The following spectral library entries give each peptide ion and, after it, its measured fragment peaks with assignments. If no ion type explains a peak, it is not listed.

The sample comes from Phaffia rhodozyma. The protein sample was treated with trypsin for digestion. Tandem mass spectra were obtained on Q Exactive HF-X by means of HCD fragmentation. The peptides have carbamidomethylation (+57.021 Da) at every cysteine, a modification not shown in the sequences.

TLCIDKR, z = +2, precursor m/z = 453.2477
* 133.043 : 143 = imm C(cam)
* 158.092 : 16 = y1-NH3
* 175.119 : 176 = y1
* 187.144 : 999 = a2
* 215.139 : 148 = b2
* 246.127 : 48 = int LC-CO
* 274.122 : 42 = int LC
* 286.187 : 18 = y2-NH3
* 303.214 : 554 = y2
* 337.176 : 20 = y5-H2O++
* 337.667 : 40 = y5-NH3++
* 346.181 : 294 = y5++
* 375.169 : 40 = b3
* 389.149 : 73 = int CID
* 402.723 : 108 = y6++
* 418.240 : 107 = y3
* 502.233 : 17 = int LCID
* 531.325 : 145 = y4
* 674.323 : 29 = y5-NH3
* 691.355 : 765 = y5
* 804.439 : 32 = y6
Conf.: high

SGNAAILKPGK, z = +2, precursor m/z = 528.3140
* 129.102 : 893 = y1-H2O
* 130.086 : 189 = y1-NH3
* 145.061 : 146 = b2
* 147.113 : 456 = y1
* 204.134 : 129 = y2
* 256.165 : 90 = int AAI
* 257.125 : 107 = int NAA
* 259.104 : 458 = b3
* 301.187 : 999 = y3
* 302.146 : 96 = a4
* 330.140 : 261 = b4
* 384.152 : 232 = b5-NH3
* 401.178 : 249 = b5
* 429.281 : 274 = y4
* 497.236 : 94 = b6-NH3
* 542.364 : 314 = y5
* 655.449 : 445 = y6
* 726.487 : 445 = y7
* 797.524 : 121 = y8
Conf.: high

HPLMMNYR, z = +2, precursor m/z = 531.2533
* 110.072 : 999 = imm H
* 136.076 : 129 = imm Y
* 158.092 : 46 = y1-NH3
* 175.119 : 163 = y1
* 183.149 : 256 = int PL-CO
* 211.144 : 196 = int PL
* 235.119 : 468 = b2
* 245.130 : 30 = int LM
* 321.156 : 48 = y2-NH3
* 330.192 : 294 = b3-H2O
* 342.184 : 62 = int PLM
* 348.201 : 28 = b3
* 435.198 : 48 = y3-NH3
* 452.225 : 48 = y3
* 462.725 : 127 = y7++
* 522.250 : 917 = prec-H2O++
* 583.266 : 130 = y4
* 706.311 : 26 = b6-H2O
* 714.305 : 548 = y5
* 827.390 : 458 = y6
* 907.418 : 32 = y7-NH3
* 924.443 : 783 = y7
Conf.: high

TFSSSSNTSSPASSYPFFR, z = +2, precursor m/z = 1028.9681
* 120.081 : 98 = imm F
* 136.076 : 65 = imm Y
* 157.061 : 38 = int SS-H2O
* 175.071 : 48 = int SS
* 175.119 : 231 = y1
* 216.098 : 49 = int NT
* 221.128 : 505 = a2
* 249.123 : 341 = b2
* 303.129 : 46 = int SNT
* 318.144 : 105 = b3-H2O
* 322.187 : 92 = y2
* 336.155 : 97 = b3
* 390.161 : 52 = int SSNT
* 405.176 : 97 = b4-H2O
* 469.254 : 53 = y3
* 492.209 : 52 = b5-H2O
* 549.281 : 84 = y4-NH3
* 566.308 : 795 = y4
* 693.282 : 39 = b7-H2O
* 729.371 : 192 = y5
* 816.403 : 157 = y6
* 903.437 : 158 = y7
* 974.475 : 62 = y8
* 1054.503 : 42 = y9-NH3
* 1071.525 : 999 = y9
* 1158.556 : 369 = y10
* 1245.590 : 411 = y11
* 1246.593 : 426 = y11 13C
* 1346.639 : 225 = y12
* 1347.640 : 238 = y12 13C
* 1443.658 : 44 = y13-NH3
* 1460.680 : 136 = y13
* 1461.684 : 149 = y13 13C
* 1530.684 : 44 = y14-NH3
* 1547.713 : 150 = y14
* 1548.715 : 188 = y14 13C
* 1634.748 : 70 = y15
* 1635.747 : 120 = y15 13C
* 1721.768 : 39 = y16
* 1722.773 : 51 = y16 13C
* 1808.799 : 42 = y17
* 1809.812 : 79 = y17 13C
Conf.: high

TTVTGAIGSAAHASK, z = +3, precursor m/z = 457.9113
* 110.071 : 80 = imm H
* 129.066 : 60 = int GA
* 129.102 : 114 = y1-H2O
* 130.086 : 429 = y1-NH3
* 147.113 : 77 = y1
* 159.076 : 247 = int TG
* 173.128 : 420 = int TV-CO
* 175.108 : 465 = a2
* 183.113 : 46 = int TV-H2O
* 185.092 : 363 = b2-H2O
* 201.123 : 270 = int TV
* 203.103 : 360 = b2
* 209.103 : 83 = int AH
* 230.113 : 409 = int TGA
* 234.145 : 72 = y2
* 240.134 : 117 = int VTG-H2O
* 258.144 : 75 = int VTG
* 284.160 : 189 = b3-H2O
* 305.182 : 112 = y3
* 329.181 : 110 = int VTGA
* 336.177 : 54 = y7++
* 343.197 : 71 = int TGAI
* 364.688 : 102 = y8++
* 412.222 : 70 = y9-H2O++
* 421.230 : 114 = y9++
* 442.240 : 150 = y4
* 485.259 : 106 = y11++
* 513.276 : 151 = y5
* 535.783 : 129 = y12++
* 584.315 : 144 = y6
* 671.347 : 198 = y7
* 710.358 : 111 = y8-H2O
* 728.368 : 999 = y8
* 841.452 : 236 = y9
* 912.491 : 48 = y10
* 969.511 : 162 = y11
* 1070.558 : 54 = y12
Conf.: high